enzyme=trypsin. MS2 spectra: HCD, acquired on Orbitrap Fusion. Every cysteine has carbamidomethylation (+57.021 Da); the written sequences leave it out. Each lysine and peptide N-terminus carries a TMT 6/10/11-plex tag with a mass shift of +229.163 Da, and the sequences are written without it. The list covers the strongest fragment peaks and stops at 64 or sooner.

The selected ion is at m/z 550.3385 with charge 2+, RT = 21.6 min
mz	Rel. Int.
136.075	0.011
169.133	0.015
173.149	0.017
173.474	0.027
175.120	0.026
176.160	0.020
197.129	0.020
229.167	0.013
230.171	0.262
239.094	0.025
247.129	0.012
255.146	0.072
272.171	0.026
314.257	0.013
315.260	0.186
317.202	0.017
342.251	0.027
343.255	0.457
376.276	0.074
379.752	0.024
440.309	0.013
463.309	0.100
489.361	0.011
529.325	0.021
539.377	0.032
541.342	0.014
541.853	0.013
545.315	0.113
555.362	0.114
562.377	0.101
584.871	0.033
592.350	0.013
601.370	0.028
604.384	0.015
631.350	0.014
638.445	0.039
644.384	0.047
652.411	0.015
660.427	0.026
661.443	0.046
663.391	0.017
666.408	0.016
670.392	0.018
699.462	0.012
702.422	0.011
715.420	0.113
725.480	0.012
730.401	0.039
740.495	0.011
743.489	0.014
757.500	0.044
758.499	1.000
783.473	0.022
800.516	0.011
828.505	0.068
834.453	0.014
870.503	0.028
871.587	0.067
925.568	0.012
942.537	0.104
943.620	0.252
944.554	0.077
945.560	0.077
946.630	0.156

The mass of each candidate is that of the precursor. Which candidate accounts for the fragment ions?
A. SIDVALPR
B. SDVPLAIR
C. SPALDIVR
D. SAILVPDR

A, which is SIDVALPR. The counts of b and y ions that match are 11 for A, 4 for B, 4 for C and 4 for D.

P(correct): 0.99
Fragment ions: y1+ +R (175.120) | y2+ +P (272.171) | y5+ +VAL (555.362) | y6+ +D (670.392) | y7+ +I (783.473) | b1+ +S (317.202) | b3+ +ID (545.315) | b4+ +V (644.384) | b5+ +A (715.420) | b6+ +L (828.505) | b7+ +P (925.568) | y2-NH3+ (255.146) | tag ion (230.171)